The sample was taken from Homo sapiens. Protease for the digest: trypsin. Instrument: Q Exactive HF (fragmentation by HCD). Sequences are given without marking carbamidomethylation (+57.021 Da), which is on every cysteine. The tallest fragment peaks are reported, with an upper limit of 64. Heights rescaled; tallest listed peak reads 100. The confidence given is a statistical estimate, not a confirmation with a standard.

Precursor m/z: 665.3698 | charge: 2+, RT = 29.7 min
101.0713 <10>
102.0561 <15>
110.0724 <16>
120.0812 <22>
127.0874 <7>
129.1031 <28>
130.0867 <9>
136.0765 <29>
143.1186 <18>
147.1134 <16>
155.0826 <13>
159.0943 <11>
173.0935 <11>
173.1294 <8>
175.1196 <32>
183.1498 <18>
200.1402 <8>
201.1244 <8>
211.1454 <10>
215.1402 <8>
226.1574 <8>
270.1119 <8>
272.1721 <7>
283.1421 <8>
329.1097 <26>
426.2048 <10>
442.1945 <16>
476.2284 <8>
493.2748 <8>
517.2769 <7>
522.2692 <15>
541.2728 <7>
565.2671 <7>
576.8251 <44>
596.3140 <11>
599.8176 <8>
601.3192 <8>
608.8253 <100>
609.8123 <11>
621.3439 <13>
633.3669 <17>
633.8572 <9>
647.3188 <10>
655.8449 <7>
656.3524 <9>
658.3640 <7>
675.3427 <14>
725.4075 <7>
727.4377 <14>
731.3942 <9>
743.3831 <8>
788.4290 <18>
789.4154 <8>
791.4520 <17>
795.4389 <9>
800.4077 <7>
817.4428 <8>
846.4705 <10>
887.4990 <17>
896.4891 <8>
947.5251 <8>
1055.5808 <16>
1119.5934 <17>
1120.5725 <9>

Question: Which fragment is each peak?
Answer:
175.1196	y1 +R
522.2692	y4 +LM(ox)S
621.3439	y5 +V
791.4520	y7 +GL
947.5251	y8 +K(fo)
1119.5934	y10 +GD
608.8253	y11^2+ +P
211.1454	b2 +LP
596.3140	b6
576.8251	y11-64^2+
599.8176	y11-18^2+
183.1498	a2
633.3669	prec-64^2+
656.3524	prec-18^2+
270.1119	PGD internal

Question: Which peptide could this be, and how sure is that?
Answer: LPGDK(fo)GLVLM(ox)SR
Posterior probability: 90%

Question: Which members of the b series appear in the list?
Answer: b2 and b6.